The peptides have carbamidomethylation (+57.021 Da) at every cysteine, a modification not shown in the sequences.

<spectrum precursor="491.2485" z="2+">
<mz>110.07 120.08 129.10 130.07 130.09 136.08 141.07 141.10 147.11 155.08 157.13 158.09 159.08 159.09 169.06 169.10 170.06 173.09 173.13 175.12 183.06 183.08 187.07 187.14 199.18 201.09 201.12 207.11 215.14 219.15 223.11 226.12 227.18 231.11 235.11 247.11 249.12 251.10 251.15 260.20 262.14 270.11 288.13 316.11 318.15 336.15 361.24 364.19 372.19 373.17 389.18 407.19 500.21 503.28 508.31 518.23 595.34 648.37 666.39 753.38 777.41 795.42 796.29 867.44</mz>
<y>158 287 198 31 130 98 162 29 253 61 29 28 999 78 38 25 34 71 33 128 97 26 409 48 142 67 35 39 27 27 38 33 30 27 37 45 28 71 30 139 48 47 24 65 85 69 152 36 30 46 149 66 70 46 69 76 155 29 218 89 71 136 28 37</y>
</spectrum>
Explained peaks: {"120.08": "immonium F", "129.10": "y1-18", "130.09": "y1-17", "147.11": "y1", "159.08": "a2", "169.06": "b2-18", "173.09": "int. AE-28", "183.08": "int. AE-18", "187.07": "b2", "187.14": "int. TI-28", "201.09": "int. AE", "207.11": "int. SF-28", "215.14": "int. TI", "231.11": "int. FT-18", "235.11": "int. SF", "249.12": "int. FT", "260.20": "y2", "316.11": "b3", "318.15": "int. SFT-18", "336.15": "int. SFT", "361.24": "y3", "407.19": "int. ASFT", "508.31": "y4", "595.34": "y5", "648.37": "y6-18", "666.39": "y6", "777.41": "y7-18", "795.42": "y7"}
Best hit: DAEASFTIK - very strong
Elemental formula: C43H68N10O16 | Calculated mass: 980.4815 Da | Share of listed intensity explained: 64% | Bond coverage: 7 of 8 | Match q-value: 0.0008 | Precursor neutral mass: 980.482 Da

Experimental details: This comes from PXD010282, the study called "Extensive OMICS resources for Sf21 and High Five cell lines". The study covers Spodoptera frugiperda and Trichoplusia ni. The sample: strain: Sf21; material: cells; extract: tryptic peptides, high pH reversed-phase prefractionated; method: MaxQuant Andromeda peak list, HCD FTMS. The proteins underwent trypsin digestion. Multiply charged fragments may be listed at their singly charged m/z, since the data were charge-deconvoluted.